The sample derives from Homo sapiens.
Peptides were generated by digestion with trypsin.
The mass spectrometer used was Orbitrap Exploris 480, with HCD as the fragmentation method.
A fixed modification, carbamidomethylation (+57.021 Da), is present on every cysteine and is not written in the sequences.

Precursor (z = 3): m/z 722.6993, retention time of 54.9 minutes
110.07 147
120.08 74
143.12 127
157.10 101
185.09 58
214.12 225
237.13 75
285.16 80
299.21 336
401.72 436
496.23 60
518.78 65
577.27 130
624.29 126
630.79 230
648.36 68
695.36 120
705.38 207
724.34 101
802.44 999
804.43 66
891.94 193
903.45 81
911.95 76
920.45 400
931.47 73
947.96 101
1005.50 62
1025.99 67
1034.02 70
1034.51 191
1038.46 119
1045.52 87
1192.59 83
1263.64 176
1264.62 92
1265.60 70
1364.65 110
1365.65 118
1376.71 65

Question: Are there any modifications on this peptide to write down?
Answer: Modifications to report: none.

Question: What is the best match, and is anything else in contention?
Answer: VGGIGPDGHIAFNEPGSSLVSR
Posterior probability: 99%

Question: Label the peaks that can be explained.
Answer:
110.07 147 immonium H
120.08 74 immonium F
143.12 127 none
157.10 101 b(2)
185.09 58 none
214.12 225 b(3)
237.13 75 none
285.16 80 int GGIG
299.21 336 none
401.72 436 y(8)^2
496.23 60 none
518.78 65 none
577.27 130 none
624.29 126 none
630.79 230 none
648.36 68 y(6)
695.36 120 none
705.38 207 y(7)
724.34 101 none
802.44 999 y(8)
804.43 66 none
891.94 193 y(17)^2
903.45 81 b(10)
911.95 76 y(18)-NH3^2
920.45 400 y(18)^2
931.47 73 y(9)
947.96 101 none
1005.50 62 y(20)^2
1025.99 67 none
1034.02 70 y(21)^2
1034.51 191 none
1038.46 119 none
1045.52 87 y(10)
1192.59 83 y(11)
1263.64 176 y(12)
1264.62 92 none
1265.60 70 none
1364.65 110 b(14)
1365.65 118 b(14) iso1
1376.71 65 y(13)